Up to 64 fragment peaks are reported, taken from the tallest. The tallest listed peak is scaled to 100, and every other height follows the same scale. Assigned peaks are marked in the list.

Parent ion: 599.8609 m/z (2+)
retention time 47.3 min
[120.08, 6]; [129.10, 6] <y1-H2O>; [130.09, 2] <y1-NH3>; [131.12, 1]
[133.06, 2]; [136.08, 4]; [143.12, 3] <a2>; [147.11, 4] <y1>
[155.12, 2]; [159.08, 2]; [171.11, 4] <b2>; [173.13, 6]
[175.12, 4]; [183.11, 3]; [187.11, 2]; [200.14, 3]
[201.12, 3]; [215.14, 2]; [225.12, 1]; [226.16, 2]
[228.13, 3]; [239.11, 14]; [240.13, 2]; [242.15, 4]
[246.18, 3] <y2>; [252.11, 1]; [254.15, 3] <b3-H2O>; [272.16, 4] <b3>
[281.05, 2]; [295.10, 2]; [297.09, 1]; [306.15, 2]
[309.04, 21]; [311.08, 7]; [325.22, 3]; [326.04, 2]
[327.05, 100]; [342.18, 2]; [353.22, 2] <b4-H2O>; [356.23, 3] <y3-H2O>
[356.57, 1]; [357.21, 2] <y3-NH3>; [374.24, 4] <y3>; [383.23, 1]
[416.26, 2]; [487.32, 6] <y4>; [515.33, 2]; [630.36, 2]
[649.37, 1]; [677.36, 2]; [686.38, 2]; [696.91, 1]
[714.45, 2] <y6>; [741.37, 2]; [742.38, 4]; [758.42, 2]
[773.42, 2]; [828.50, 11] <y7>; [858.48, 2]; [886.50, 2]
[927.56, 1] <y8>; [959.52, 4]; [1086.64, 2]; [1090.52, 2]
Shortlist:
  LGTVNNIIQVK: 99%
Modifications: none
Chemical formula: C53H95N15O16
Monoisotopic mass: 1197.7081 Da
Matched intensity: 20%
Backbone bonds with an ion: 8 of 10
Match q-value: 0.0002
Species: Homo sapiens
Neutral mass: 1197.707 Da
Order not fixed by the main ion series: L1-G2, N6-I7

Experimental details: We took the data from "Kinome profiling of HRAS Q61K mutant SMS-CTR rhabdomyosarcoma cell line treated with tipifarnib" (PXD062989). Sampled organism(s): Homo sapiens. Proteolysis was carried out with trypsin. Fragmentation by HCD; spectra measured on Q Exactive HF.